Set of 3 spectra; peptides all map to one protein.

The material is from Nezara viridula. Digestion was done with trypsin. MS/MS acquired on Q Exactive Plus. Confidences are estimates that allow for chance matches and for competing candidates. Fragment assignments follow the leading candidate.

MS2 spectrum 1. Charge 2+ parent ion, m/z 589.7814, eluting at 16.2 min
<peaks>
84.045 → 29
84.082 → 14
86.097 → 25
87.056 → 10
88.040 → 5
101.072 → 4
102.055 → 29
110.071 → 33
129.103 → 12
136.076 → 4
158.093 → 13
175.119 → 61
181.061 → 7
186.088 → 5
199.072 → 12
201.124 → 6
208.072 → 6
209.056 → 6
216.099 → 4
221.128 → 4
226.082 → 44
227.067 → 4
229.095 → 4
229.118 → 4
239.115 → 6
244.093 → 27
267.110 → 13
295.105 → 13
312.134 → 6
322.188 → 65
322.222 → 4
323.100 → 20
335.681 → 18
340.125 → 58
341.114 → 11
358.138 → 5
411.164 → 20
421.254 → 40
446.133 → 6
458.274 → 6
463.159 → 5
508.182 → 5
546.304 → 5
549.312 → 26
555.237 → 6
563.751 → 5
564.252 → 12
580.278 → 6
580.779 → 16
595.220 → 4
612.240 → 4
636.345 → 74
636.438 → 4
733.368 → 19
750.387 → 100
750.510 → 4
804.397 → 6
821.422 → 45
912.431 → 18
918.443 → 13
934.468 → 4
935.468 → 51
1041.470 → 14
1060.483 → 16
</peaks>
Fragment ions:
175.119,y1
322.188,y2
421.254,y3
549.312,y4
636.345,y5
750.387,y6
821.422,y7
935.468,y8
244.093,b2
358.138,b3
158.093,y1-NH3
733.368,y6-NH3
804.397,y7-NH3
918.443,y8-NH3
226.082,b2-H2O
227.067,b2-NH3
340.125,b3-H2O
341.114,b3-NH3
411.164,b4-H2O
612.240,b6-H2O
102.055,a1
216.099,a2
580.779,parent-H2O++
186.088,internal NA
84.045,E-H2O immonium
87.056,N immonium
101.072,Q immonium
Suggested sequence: ENNANSQVFR 99%

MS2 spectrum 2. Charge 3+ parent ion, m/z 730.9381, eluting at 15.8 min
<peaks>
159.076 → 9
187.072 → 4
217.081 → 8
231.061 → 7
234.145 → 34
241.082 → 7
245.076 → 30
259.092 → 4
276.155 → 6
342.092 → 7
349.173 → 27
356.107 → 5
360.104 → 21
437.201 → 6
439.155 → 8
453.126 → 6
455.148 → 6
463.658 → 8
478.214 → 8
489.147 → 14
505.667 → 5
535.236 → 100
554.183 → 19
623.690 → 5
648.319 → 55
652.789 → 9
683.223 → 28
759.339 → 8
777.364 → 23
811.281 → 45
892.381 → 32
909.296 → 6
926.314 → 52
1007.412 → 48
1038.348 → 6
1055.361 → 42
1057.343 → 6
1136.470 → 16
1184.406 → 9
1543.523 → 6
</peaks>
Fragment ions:
234.145,y2
349.173,y3
478.214,y4
535.236,y5
648.319,y6
777.364,y7
892.381,y8
1007.412,y9
1136.470,y10
187.072,b2
439.155,b4
554.183,b5
683.223,b6
811.281,b7
926.314,b8
463.658,b8++
1055.361,b9
1184.406,b10
1543.523,b13
759.339,y7-H2O
909.296,b8-NH3
455.148,b8-NH3++
1038.348,b9-NH3
159.076,a2
217.081,internal DE-CO
231.061,internal DD
241.082,internal EE-H2O
245.076,internal DE
259.092,internal EE
342.092,internal EDD-H2O
360.104,internal EDD
489.147,internal DEED
Suggested sequence: DADHDEQDEEDDELGEDSK 99%

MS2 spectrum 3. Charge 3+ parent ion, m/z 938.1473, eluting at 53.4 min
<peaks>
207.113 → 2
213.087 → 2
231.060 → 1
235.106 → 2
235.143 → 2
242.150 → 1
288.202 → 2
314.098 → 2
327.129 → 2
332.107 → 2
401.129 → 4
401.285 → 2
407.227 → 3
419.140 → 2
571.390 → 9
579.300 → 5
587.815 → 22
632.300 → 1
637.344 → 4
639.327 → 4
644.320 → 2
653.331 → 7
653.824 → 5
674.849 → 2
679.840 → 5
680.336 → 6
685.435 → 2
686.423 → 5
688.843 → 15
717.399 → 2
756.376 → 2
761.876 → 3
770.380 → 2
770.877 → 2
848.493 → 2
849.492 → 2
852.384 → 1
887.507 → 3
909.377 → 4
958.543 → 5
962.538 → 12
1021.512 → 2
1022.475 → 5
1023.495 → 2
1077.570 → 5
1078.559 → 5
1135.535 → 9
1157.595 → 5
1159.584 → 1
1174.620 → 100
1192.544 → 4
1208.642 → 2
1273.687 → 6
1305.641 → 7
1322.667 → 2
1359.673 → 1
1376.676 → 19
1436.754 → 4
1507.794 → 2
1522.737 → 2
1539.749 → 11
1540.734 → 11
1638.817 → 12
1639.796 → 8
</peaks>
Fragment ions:
288.202,y2
401.285,y3
571.390,y5
685.435,y6
848.493,y7
962.538,y8
1077.570,y9
1174.620,y10
587.815,y10++
1273.687,y11
637.344,y11++
1436.754,y12
1507.794,y13
231.060,b2
332.107,b3
419.140,b4
909.377,b9
1135.535,b11
1192.544,b12
1305.641,b13
653.331,b13++
1376.676,b14
688.843,b14++
1539.749,b15
770.380,b15++
1638.817,b16
1157.595,y10-NH3
579.300,y10-NH3++
314.098,b3-H2O
401.129,b4-H2O
644.320,b13-H2O++
1359.673,b14-NH3
679.840,b14-H2O++
680.336,b14-NH3++
1522.737,b15-NH3
207.113,internal AY-CO
213.087,internal PD
235.106,internal AY
242.150,internal GLA
327.129,internal PDN
770.877,b15++ isotope
Suggested sequence: DDTSPAANHILGLAYVPDNYNGLILR 99%

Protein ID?
Uncharacterized protein (NEZAVI_LOCUS12289, A0A9P0HJG1).

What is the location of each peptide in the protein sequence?
DADHDEQDEEDDELGEDSK (70-88), ENNANSQVFR (444-453), DDTSPAANHILGLAYVPDNYNGLILR (507-532).

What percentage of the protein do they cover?
Coverage: 55 of 879 residues, 6%.